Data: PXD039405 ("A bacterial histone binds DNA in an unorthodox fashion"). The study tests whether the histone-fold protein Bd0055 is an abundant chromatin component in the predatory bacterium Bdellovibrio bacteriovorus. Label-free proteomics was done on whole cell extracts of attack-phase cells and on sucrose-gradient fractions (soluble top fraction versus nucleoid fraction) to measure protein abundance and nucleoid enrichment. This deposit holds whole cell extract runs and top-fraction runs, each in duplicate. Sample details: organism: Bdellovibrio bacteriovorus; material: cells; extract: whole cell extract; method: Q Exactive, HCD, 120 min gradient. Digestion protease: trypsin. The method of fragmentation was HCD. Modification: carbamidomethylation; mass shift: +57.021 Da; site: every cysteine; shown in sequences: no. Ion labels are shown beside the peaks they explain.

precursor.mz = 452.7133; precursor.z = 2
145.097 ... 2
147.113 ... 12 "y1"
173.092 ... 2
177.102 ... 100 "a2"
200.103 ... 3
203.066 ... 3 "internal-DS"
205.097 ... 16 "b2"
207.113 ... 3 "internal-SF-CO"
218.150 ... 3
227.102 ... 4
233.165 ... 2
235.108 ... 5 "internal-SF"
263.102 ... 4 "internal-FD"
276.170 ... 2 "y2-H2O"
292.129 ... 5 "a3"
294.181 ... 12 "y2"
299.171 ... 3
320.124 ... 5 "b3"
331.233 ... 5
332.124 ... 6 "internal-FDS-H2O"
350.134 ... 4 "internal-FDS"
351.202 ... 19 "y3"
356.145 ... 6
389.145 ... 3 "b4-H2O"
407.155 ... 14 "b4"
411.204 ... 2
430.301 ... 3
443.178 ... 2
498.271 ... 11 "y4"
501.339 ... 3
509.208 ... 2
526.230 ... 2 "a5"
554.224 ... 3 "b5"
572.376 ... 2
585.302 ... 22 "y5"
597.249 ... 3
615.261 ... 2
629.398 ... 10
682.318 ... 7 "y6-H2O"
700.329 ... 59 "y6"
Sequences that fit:
  GFDSFGFK: high, 99%
Chemical formula: C44H57N9O12
Calculated mass: 903.4127 Da
Precursor error: -0.7 ppm
Explained intensity: 84%
Bonds covered: 6 of 7
Protein match: Alginate export domain-containing protein (B9G79_02685, A0A1Z3N565)
Residues: 261-268
Taxon: Bdellovibrio bacteriovorus
Neutral mass: 903.412 Da
Probable co-eluting peptide: TASPEEIGAAVLAK/3 at m/z 452.92, with b2 173.092, y2 218.150, y3 331.233, y4 430.301, y5 501.339, y6 572.376, b6 615.261, y7 629.398